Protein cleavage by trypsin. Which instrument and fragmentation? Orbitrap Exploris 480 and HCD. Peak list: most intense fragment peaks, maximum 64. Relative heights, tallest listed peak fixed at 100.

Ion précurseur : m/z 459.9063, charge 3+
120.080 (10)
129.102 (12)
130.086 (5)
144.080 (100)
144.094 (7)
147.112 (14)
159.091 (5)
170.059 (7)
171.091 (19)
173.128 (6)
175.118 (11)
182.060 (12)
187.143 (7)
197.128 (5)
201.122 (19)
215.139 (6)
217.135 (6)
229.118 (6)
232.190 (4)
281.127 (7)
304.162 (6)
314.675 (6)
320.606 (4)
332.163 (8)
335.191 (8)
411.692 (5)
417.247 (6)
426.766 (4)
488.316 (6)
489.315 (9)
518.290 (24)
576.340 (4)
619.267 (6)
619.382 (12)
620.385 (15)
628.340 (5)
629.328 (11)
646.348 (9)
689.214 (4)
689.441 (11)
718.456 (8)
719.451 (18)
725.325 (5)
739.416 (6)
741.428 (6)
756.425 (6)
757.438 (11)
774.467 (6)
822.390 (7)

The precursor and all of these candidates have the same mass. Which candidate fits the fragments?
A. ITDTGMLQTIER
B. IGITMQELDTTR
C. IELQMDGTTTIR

A (ITDTGMLQTIER). The b and y ion matches total 7 for A, 1 for B and 1 for C.

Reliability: 99%
What each peak is: 175.118 [y1] | 187.143 [a2] | 197.128 [b2-H2O] | 215.139 [b2] | 304.162 [y2] | 314.675 [y5-H2O++] | 417.247 [y3] | 518.290 [y4] | 619.267 [b6] | 628.340 [y5-H2O] | 629.328 [y5-NH3] | 646.348 [y5] | 741.428 [y6-H2O]